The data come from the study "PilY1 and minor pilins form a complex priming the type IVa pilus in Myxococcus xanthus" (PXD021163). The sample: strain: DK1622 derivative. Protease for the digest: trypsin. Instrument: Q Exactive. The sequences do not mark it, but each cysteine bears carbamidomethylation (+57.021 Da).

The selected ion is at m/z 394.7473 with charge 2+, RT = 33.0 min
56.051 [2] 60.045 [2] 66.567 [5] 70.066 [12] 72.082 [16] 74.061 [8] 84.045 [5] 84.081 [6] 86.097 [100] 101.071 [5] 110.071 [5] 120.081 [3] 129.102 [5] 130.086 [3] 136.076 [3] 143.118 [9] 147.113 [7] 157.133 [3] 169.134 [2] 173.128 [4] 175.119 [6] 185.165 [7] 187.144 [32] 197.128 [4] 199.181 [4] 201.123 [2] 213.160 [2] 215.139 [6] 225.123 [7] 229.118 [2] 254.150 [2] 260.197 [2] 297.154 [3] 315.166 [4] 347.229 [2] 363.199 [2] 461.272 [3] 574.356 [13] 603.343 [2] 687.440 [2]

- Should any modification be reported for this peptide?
  No modifications to list.

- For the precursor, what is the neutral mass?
  The expression (m/z − 1.00728) × 2 evaluates to 787.480 Da.

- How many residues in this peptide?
  Residues: 7.

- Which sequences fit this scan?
  TLINSIK (confidence 99%)

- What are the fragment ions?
  60.045 Imm-S, 74.061 a1, 84.081 Imm-K-NH3, 86.097 Imm-L/I, 129.102 y1-H2O, 130.086 y1-NH3, 147.113 y1, 173.128 int. SI-CO, 187.144 a2, 197.128 b2-H2O, 201.123 int. SI, 215.139 b2, 260.197 y2, 297.154 int. INS-H2O, 315.166 int. INS, 347.229 y3, 461.272 y4, 574.356 y5, 687.440 y6